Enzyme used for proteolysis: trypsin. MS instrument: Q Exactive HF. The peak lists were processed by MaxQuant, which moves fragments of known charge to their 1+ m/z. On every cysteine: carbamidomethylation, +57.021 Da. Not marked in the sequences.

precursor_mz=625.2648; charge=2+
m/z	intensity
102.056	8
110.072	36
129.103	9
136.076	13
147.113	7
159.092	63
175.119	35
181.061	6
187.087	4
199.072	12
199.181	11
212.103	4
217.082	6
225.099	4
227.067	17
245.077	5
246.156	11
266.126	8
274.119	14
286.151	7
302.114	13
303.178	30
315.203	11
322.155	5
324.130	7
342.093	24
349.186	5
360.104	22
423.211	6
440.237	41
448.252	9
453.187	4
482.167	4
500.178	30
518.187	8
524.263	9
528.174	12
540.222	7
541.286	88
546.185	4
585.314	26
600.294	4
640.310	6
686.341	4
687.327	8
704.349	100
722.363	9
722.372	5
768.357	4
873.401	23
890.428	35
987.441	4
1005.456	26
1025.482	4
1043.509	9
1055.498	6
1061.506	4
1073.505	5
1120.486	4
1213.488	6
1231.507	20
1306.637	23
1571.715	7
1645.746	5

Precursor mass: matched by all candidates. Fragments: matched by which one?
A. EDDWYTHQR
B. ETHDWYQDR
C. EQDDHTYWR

EDDWYTHQR, choice A.

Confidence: almost certain, 99%
Assignments: {"102.056": "a1", "110.072": "immonium H", "136.076": "immonium Y", "159.092": "immonium W", "175.119": "y1", "217.082": "a2", "227.067": "b2-H2O", "245.077": "b2", "266.126": "int. HQ", "274.119": "int. DW-CO", "286.151": "y2-NH3", "302.114": "int. DW", "303.178": "y2", "342.093": "b3-H2O", "360.104": "b3", "423.211": "y3-NH3", "440.237": "y3", "518.187": "a4", "524.263": "y4-NH3", "528.174": "b4-H2O", "541.286": "y4", "546.185": "b4", "686.341": "y5-H2O", "687.327": "y5-NH3", "704.349": "y5", "873.401": "y6-NH3", "890.428": "y6", "987.441": "y7-H2O", "1005.456": "y7", "1120.486": "y8"}